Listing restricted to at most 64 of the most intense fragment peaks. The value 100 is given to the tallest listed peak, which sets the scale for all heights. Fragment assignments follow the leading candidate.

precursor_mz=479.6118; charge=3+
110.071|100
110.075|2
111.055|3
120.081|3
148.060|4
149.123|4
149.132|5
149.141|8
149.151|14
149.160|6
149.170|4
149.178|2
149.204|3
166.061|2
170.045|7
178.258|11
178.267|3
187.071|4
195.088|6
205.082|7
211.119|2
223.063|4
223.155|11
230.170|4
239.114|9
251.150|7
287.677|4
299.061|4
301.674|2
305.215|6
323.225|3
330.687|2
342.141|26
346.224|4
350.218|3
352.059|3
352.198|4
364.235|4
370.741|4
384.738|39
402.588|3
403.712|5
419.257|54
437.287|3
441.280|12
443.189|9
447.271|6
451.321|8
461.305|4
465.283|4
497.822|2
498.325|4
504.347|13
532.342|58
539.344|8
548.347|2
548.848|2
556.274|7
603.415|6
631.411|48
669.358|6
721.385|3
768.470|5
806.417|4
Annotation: 148.060 = y(1)+ +E | 205.082 = y(2)+ +G | 342.141 = y(3)+ +H | 443.189 = y(4)+ +T | 556.274 = y(5)+ +I | 669.358 = y(6)+ +I | 806.417 = y(7)+ +H | 403.712 = y(7)++ | 419.257 = b(1)+ +[TMTpro]-N | 532.342 = b(2)+ +L | 631.411 = b(3)+ +V | 768.470 = b(4)+ +H | 384.738 = b(4)++ | 441.280 = b(5)++ +I | 497.822 = b(6)++ +I | 548.347 = b(7)++ +T | 187.071 = y(2)-H2O+ | 539.344 = b(7)-H2O++ | 504.347 = a(2)+ | 603.415 = a(3)+ | 195.088 = int. HG | 211.119 = int. TH-CO | 223.155 = int. HI-CO | 239.114 = int. TH | 251.150 = int. HI | 350.218 = int. LVH | 352.198 = int. ITH | 364.235 = int. HII | 465.283 = int. HIIT | 110.071 = immonium H | 305.215 = cleaved tag | 548.848 = b(7)++ isotope
Sequence: [TMTpro]-NLVHIITHGE
Certainty: near certain
Mods: a TMTpro tag on the N-terminus; Elemental formula: C58[13C]7H106N16[15N]2O18; Calculated mass: 1435.8108 Da; Matched intensity: 77%; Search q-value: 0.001; Measured neutral mass: 1435.814 Da

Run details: The origin of the sample is Mus musculus. Conditions of this sample: material: heart. Enzymatic digestion was performed using trypsin. Instrument and fragmentation method: Orbitrap Fusion Lumos, HCD.